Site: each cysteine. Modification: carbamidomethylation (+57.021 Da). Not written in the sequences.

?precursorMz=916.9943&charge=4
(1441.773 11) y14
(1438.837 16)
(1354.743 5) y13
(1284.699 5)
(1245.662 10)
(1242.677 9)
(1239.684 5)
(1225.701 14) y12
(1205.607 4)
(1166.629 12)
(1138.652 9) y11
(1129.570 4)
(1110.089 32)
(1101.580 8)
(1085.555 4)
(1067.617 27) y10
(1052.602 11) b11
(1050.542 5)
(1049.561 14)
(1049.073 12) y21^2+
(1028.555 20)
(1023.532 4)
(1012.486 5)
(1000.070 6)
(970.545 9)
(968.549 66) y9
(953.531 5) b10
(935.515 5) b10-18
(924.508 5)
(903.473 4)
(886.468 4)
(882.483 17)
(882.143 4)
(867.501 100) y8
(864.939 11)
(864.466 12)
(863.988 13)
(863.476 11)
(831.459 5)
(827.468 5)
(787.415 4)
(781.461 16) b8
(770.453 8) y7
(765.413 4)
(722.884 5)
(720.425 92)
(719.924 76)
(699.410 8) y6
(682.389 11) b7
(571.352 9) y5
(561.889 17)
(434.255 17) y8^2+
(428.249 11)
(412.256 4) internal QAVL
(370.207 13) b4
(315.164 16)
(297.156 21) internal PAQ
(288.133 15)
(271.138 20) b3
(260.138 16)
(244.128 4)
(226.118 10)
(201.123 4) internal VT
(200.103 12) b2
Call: AQAVLQAVTAVQTANTPLSGTTVSESAVTPAQSPVLR at M+1
Certainty: 90%
Chemical formula: C157H267N45O55 | Calculated mass: 3662.9479 Da | Explained intensity: 43% | Protein: Polypyrimidine tract-binding protein 2 (PTBP2, Q9UKA9) | Protein positions: 146-182 | Species: Homo sapiens | Precursor neutral mass: 3663.948 Da (M+1 peak) | Order not shown by the fragments: A1-Q2, L5-A7, T9-A10, Q12-T16, P17-V23, S33-R37

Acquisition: The sample analysed here came from Homo sapiens. Sample conditions: strain: NB4; material: cells; medium: RPMI-1640; method: label-free nanoLC-MS/MS, Q Exactive, Top10 HCD. Cleavage enzyme: trypsin. Fragmentation | HCD.